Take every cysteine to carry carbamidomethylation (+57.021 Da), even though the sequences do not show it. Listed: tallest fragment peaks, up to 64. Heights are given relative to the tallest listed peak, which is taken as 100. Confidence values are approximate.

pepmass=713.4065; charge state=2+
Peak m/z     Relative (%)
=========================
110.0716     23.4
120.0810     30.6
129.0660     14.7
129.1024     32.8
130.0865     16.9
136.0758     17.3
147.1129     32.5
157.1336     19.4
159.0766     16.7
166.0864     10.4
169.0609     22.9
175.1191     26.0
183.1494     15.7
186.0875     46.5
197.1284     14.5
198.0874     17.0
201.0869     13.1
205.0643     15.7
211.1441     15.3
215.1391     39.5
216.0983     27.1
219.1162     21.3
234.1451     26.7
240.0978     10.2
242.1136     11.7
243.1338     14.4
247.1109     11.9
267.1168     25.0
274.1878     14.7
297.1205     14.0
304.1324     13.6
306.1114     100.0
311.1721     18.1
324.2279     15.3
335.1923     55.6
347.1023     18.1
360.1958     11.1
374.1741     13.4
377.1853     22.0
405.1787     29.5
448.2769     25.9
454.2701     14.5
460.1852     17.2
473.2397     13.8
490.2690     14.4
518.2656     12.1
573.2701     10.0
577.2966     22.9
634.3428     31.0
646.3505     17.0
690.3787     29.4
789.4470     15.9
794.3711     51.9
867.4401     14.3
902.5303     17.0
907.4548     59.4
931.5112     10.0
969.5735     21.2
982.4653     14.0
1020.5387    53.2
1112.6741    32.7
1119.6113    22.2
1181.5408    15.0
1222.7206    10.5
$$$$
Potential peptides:
1. GQQPILVLSQNTK, firm, 99%
PTMs: none
Chemical formula: C62H108N18O20
Matched intensity: 21%
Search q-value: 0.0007
Neutral mass: 1424.798 Da
Cleavage: one end was not made by the enzyme
Stretches of unproven order: G1-Q2, P4-I5, S9-T12
Fragment annotation: 147.1129 y(1); 577.2966 y(5); 690.3787 y(6); 789.4470 y(7); 902.5303 y(8); 1112.6741 y(10); 186.0875 b(2); 129.1024 y(1)-H2O; 130.0865 y(1)-NH3; 473.2397 y(4)-NH3; 1222.7206 y(11)-H2O; 169.0609 b(2)-NH3; 297.1205 b(3)-NH3

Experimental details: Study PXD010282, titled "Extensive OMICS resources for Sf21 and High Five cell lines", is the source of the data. Species in the dataset: Spodoptera frugiperda and Trichoplusia ni. Conditions of this sample: strain: Sf21; material: cells; extract: tryptic peptides, high pH reversed-phase prefractionated; method: MaxQuant Andromeda peak list, HCD FTMS. Protease: trypsin. Charge deconvolution was applied to those fragments whose charge was readable.